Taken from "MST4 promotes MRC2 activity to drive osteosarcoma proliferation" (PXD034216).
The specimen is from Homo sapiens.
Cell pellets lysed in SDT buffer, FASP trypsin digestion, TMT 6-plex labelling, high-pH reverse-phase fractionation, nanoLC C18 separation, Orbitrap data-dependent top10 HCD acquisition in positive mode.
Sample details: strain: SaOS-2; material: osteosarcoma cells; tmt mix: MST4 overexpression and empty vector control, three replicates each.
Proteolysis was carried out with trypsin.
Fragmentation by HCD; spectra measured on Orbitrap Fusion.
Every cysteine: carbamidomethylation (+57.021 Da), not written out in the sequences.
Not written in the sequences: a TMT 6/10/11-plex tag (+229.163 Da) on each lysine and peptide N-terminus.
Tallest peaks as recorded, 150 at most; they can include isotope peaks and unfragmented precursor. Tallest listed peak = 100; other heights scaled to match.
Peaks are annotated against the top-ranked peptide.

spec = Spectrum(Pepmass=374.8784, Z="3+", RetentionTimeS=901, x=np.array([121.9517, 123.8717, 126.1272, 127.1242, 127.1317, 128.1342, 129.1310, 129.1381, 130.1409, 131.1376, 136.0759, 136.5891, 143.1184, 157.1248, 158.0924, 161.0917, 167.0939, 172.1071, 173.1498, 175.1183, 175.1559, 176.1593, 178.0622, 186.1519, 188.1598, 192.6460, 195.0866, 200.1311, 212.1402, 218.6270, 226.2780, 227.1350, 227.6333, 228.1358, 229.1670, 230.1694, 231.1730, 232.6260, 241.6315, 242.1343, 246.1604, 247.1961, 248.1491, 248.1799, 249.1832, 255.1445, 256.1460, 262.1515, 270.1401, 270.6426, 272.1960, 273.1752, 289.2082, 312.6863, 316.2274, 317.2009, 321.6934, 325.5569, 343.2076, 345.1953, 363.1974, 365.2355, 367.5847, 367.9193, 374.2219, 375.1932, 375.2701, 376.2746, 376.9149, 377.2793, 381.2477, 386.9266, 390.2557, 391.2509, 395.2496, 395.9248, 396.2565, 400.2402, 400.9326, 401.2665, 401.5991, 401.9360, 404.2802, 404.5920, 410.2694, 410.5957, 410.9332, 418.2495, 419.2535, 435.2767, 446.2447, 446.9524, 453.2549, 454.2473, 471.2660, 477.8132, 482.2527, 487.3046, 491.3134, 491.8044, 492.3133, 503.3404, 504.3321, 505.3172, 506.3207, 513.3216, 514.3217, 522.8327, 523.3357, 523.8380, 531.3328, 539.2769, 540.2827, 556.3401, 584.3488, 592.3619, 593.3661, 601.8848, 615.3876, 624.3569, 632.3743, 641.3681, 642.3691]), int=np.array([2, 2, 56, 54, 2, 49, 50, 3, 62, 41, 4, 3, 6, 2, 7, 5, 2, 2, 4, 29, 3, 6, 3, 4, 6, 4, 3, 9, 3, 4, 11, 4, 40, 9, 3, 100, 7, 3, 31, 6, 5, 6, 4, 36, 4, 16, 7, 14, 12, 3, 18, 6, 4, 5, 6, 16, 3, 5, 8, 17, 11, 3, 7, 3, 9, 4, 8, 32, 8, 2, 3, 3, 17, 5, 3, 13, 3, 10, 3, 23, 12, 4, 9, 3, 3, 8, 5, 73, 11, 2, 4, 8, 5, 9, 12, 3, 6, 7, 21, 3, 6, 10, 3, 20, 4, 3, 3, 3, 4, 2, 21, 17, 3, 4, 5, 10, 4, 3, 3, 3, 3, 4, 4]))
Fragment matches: 126.13: reporter, 127.12: reporter, 127.13: reporter, 128.13: reporter, 129.13: reporter, 129.14: reporter, 130.14: reporter, 131.14: reporter, 136.59: y2 2+, 158.09: y1-NH3, 172.11: y3 2+, 175.12: y1, 230.17: tag ion, 231.17: tag ion isotope, 232.63: b2-H2O 2+, 241.63: b2 2+, 242.13: b2 2+ isotope, 255.14: y2-NH3, 270.14: b3 2+, 270.64: b3 2+ isotope, 317.20: a1, 343.21: y3, 345.20: b1, 453.25: y4-H2O, 471.27: y4, 482.25: b2, 539.28: b3, 540.28: b3 isotope, 584.35: y5, 641.37: y6
Sequence: DHGLQAPR
Certainty: 0.99
Modified residues: only the fixed ones
Molecular formula: C45[13C]4H80N15[15N]O14
Mass error: -1.0 ppm
Bond coverage: 7 of 7
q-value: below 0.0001
Source protein: Isoform 2 of Myc-associated zinc finger protein (MAZ, P56270-2)
Residues: 441-448
Protein's organism: Homo sapiens
Order not shown by the fragments: none